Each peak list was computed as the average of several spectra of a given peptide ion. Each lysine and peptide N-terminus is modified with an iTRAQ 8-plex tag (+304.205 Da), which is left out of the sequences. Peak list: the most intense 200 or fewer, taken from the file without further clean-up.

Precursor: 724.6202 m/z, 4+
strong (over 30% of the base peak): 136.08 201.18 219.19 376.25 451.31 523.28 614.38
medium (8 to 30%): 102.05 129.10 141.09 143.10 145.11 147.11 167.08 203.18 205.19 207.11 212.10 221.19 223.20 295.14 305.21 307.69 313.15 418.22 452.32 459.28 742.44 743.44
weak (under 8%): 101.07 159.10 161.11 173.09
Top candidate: AM[Oxidation]PNTLM[Oxidation]FRPADGNETAGAYK, 90%
Mods: oxidation on M2 and oxidation on M7
Calculated mass: 2894.4516 Da
Matched intensity: 65%
Bond coverage: 5 of 20
Source protein: Transketolase-1, chloroplastic (TKL-1, Q8RWV0)
Protein positions: 562-582
Species: Arabidopsis thaliana
Order not shown by the fragments: P3-A17, G18-A19
Explained peaks: y1 +K 451.31, y2 +Y 614.38, y2^2 307.69, y4 +GA 742.44, b1 +A 376.25, b2 +M[Oxidation] 523.28, b2-64 459.28, TA internal 173.09, PN internal 212.10, PNT-18 internal 295.14, PNT internal 313.15, Imm-E 102.05, Imm-Y 136.08, cleaved tag 305.21, y1 13C 452.32, y4 13C 743.44

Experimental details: The sample under study is from Arabidopsis thaliana. Fragmented by HCD.